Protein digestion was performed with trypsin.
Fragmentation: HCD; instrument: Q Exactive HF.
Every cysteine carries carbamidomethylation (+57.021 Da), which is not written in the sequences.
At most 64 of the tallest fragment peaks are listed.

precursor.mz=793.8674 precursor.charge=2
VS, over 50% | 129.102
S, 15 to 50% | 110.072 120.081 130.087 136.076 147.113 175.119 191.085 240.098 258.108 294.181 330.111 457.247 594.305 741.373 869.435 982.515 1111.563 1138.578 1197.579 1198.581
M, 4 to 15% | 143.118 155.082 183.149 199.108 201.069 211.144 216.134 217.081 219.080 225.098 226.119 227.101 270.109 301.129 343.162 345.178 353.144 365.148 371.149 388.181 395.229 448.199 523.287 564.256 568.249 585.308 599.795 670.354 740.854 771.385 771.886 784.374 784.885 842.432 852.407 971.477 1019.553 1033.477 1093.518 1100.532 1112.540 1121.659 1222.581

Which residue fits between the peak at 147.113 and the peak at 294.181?
Measured gap 147.068 versus residue mass 147.068: a match to phenylalanine (F).

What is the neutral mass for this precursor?
Result 1585.720 Da; calc: (m/z − 1.00728) × 2.

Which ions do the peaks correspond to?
[(147.113, "y1"), (294.181, "y2"), (457.247, "y3"), (594.305, "y4"), (741.373, "y5"), (869.435, "y6"), (982.515, "y7"), (1111.563, "y8"), (219.080, "b2"), (129.102, "y1-H2O"), (130.087, "y1-NH3"), (852.407, "y6-NH3"), (1222.581, "y9-NH3"), (201.069, "b2-H2O"), (330.111, "b3-H2O"), (191.085, "a2"), (448.199, "int(FHY)"), (110.072, "immonium H"), (120.081, "immonium F"), (136.076, "immonium Y")]

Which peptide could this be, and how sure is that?
MSEQELQFHYFK
Assignment confidence: secure
Other contenders: n/a